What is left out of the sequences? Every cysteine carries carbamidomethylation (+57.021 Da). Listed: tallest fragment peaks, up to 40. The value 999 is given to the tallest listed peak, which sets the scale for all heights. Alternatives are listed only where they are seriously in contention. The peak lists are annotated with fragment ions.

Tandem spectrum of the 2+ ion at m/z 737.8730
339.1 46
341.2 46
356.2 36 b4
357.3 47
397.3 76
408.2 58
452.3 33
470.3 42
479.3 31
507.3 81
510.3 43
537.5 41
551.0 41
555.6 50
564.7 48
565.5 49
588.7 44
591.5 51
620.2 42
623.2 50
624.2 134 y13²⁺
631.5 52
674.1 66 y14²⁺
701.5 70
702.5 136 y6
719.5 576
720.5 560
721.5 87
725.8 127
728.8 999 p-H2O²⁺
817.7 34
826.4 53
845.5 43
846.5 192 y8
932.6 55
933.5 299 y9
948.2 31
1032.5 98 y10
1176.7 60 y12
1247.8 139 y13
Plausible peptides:
1) QVAGSVSGSGNQTFK[Label:13C(6)15N(2)] 99%
PTMs: a heavy SILAC label on K15; Chemical formula: C55[13C]6H99N17[15N]2O23; Explained intensity: 45%; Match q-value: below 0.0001; Residues whose order the peaks leave open: G8-S9, G10-K15

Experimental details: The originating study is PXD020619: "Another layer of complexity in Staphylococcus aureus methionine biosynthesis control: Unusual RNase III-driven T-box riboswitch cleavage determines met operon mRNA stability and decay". Sample species: Staphylococcus aureus subsp. aureus str. Newman. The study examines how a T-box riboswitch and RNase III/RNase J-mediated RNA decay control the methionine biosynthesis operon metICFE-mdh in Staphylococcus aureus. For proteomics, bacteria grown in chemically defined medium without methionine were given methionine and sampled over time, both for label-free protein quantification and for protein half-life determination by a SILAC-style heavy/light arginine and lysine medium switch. Enzymatic digestion was performed using trypsin. The fragment scans are low resolution (about ±0.5 m/z).